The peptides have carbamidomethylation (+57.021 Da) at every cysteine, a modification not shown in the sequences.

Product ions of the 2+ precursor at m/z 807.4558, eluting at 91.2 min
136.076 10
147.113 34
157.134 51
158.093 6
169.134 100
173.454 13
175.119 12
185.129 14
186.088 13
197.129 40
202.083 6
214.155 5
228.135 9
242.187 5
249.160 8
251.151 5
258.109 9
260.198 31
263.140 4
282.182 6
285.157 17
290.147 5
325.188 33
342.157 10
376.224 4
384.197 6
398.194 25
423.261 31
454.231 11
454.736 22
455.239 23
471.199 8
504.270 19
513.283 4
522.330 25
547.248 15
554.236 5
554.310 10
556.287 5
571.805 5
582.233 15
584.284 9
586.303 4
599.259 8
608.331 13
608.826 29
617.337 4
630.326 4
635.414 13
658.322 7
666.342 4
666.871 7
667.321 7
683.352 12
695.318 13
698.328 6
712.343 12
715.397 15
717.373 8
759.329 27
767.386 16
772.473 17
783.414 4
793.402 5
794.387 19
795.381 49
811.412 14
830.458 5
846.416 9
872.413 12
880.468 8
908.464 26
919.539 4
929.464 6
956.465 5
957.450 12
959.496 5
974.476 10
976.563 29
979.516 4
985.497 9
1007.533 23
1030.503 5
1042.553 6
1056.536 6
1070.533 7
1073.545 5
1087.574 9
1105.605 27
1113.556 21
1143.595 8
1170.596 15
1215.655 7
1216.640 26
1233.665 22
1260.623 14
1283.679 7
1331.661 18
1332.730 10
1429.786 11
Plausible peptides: {"AIPVQEGFHIVYLK": "high"}
Modified residues: none
Cleavages seen: 12 of 13
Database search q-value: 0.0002
Protein match: peptidylprolyl isomerase (HMPREF0397_1431, D5RDZ6)
Species: Fusobacterium nucleatum
Measured neutral mass: 1612.897 Da
Fragment assignments: 136.08 is imm Y, 147.11 is y1, 157.13 is a2, 185.13 is b2, 242.19 is y2-H2O, 260.20 is y2, 282.18 is b3, 325.19 is internal PVQ, 342.16 is internal GFH, 376.22 is internal IVY, 423.26 is y3, 454.23 is internal PVQE, 455.24 is internal GFHI, 471.20 is internal EGFH, 513.28 is internal HIVY, 522.33 is y4, 608.33 is y10-H2O++, 608.83 is y10-NH3++, 617.34 is y10++, 635.41 is y5, 658.32 is internal PVQEGF, 666.87 is y11++, 715.40 is y12++, 772.47 is y6, 919.54 is y7, 976.56 is y8, 1105.61 is y9, 1215.66 is y10-H2O, 1216.64 is y10-NH3, 1233.67 is y10, 1332.73 is y11, 1429.79 is y12
Likely also present: NAVAFGALLPDQEDR [z=2] - 175.12 is y1, 186.09 is b2, 285.16 is b3, 290.15 is y2, 547.25 is y4, 759.33 is y6, 872.41 is y7, 985.50 is y8, 1056.54 is y9, 1113.56 is y10, 1260.62 is y11, 1331.66 is y12

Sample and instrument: Source organism: Fusobacterium nucleatum subsp. nucleatum ATCC 23726. Sample details: strain: ATCC 23726; material: cells; genome: NZ_CP028109.1. Digestion protease: trypsin. Spectra from Orbitrap Fusion, fragmentation method HCD.